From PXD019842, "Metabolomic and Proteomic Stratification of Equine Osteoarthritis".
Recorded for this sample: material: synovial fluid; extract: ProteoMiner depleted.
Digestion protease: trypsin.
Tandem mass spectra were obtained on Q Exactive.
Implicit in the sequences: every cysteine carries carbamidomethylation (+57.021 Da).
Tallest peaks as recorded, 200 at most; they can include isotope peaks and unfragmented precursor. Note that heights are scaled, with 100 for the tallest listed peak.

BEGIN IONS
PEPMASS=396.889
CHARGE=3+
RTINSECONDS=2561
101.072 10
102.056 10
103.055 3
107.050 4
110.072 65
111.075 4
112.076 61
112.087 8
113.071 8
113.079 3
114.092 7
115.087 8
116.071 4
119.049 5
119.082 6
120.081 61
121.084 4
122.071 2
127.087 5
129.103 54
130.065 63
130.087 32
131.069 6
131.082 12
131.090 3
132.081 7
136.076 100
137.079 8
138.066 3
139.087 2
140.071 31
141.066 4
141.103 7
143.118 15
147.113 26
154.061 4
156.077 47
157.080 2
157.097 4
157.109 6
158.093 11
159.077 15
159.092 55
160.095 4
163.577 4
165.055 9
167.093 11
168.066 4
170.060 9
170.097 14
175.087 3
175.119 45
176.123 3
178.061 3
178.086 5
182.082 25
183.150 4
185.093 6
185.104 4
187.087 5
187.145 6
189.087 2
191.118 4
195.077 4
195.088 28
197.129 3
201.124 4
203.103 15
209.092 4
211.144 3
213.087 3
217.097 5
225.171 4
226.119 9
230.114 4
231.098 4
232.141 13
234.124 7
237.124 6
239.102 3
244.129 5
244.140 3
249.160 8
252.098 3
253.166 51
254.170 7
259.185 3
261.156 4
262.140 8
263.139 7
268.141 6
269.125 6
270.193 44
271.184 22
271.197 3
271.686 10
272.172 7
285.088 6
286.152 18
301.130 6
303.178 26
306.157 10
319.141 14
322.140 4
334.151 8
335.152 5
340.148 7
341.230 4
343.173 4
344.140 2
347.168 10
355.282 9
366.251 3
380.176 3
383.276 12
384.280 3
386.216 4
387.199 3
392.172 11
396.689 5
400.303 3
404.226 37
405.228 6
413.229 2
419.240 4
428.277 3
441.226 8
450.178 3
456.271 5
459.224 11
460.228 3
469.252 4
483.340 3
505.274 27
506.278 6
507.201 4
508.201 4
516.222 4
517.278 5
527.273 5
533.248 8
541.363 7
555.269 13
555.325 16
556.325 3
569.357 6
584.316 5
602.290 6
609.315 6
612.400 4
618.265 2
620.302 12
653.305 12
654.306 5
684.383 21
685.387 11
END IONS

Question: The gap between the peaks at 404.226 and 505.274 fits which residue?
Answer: A difference of 101.048 is observed; it matches threonine (T), residue mass 101.048.

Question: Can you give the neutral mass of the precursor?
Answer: 1187.645 Da, the result of (m/z minus 1.00728) times 3.

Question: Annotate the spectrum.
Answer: 101.072 immonium Q, 112.087 immonium R-NH3, 127.087 b2-NH3++, 157.109 y1-H2O, 158.093 y1-NH3, 159.092 immonium W, 160.095 immonium W M+1, 175.119 y1, 176.123 y1 M+1, 253.166 b2-NH3, 254.170 b2-NH3 M+1, 270.193 b2, 271.197 b2 M+1, 286.152 y2-NH3, 303.178 y2, 355.282 a3, 366.251 b3-NH3, 383.276 b3, 384.280 b3 M+1, 386.216 y3-H2O, 387.199 y3-NH3, 404.226 y3, 405.228 y3 M+1, 456.271 internal RIW, 505.274 y4, 506.278 y4 M+1, 541.363 a4, 569.357 b4, 602.290 y5-H2O, 620.302 y5, 684.383 b5, 685.387 b5 M+1

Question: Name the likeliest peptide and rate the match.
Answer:
- LRIWDTTQR	99%

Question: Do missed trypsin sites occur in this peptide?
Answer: 1, located after R2.

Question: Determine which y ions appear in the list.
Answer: y1, y2, y3, y4 and y5.

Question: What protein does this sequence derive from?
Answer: WD repeat-containing protein 1 (WDR1, F6Z8W0), residues 82 to 90.